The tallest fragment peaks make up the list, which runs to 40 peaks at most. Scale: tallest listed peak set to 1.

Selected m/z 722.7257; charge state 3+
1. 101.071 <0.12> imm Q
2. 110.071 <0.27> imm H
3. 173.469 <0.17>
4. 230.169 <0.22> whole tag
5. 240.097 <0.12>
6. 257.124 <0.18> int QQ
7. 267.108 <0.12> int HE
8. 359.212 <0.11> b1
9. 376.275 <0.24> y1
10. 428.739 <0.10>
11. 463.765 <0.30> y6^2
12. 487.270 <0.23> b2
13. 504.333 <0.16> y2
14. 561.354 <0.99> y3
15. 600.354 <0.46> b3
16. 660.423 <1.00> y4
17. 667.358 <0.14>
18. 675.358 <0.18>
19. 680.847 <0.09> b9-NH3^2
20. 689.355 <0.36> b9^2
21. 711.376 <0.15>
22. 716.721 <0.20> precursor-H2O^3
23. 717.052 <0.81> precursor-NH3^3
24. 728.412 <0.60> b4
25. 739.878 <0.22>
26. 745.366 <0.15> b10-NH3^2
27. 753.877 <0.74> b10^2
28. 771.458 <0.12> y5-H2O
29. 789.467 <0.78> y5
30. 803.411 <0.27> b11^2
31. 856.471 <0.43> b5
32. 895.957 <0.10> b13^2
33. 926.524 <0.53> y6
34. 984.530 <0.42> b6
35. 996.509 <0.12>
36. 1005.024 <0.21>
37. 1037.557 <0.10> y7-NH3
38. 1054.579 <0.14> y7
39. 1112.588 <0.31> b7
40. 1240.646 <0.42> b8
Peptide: [TMT6plex]-EQIQQQQQHEVGQK[TMT6plex]
Estimated probability: 99%
Modified residues: a TMT 6/10/11-plex tag on the N-terminus and a TMT 6/10/11-plex tag on K14; Elemental formula: C86[13C]8H154N26[15N]2O30; Calculated mass: 2165.1595 Da; Precursor error: -1.9 ppm; Explained intensity: 89%; Bond coverage: 13 of 13; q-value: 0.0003

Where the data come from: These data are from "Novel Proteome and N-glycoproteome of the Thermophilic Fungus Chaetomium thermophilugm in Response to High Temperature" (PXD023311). Organism of origin: Thermochaetoides thermophila. Sample details: strain: CGMCC 3.17990; material: mycelium; medium: CCM medium; time: 3 days growth; temperature: 30, 50 and 55 °C mixed in one TMT set; fraction: 8. Protein cleavage by trypsin. Precursors were fragmented using HCD; instrument: Q Exactive Plus.